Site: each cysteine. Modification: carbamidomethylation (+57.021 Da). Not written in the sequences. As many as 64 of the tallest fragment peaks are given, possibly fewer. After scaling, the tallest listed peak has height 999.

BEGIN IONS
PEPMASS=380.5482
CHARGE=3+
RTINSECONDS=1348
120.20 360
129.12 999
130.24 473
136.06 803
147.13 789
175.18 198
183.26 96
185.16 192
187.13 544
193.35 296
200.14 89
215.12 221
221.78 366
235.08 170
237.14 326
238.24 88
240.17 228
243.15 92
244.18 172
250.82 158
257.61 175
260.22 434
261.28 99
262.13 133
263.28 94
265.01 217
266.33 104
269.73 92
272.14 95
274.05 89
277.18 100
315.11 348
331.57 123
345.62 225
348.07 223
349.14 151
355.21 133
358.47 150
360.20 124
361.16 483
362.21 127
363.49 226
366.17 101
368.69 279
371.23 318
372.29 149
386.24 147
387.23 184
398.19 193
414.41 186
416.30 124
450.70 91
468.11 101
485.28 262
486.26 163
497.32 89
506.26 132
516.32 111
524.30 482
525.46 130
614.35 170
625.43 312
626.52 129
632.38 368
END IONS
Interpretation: AKDVTTYTLK
Confidence: very high
PTMs: none
Theoretical neutral mass: 1138.6234 Da
Bonds covered: 7 of 9
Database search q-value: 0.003
Precursor neutral mass: 1138.623 Da
Residues whose order the peaks leave open: A1-K2, V4-T5
Matched peaks: 147.13 y1, 260.22 y2, 361.16 y3, 524.30 y4, 625.43 y5, 200.14 b2, 315.11 b3, 129.12 y1-H2O, 243.15 y2-NH3, 506.26 y4-H2O, 497.32 b9^2 or b5-H2O, 136.06 Y immonium, 362.21 y3 M+1, 525.46 y4 M+1, 626.52 y5 M+1

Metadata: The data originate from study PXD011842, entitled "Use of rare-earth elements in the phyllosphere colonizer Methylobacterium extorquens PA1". The analysed material came from Methylorubrum extorquens PA1. The sample: strain: PA1; material: bacterial cells. Digestion: trypsin. Acquisition details: instrument Orbitrap Fusion, fragmentation HCD. MS2 resolution: low (0.5 m/z tolerance).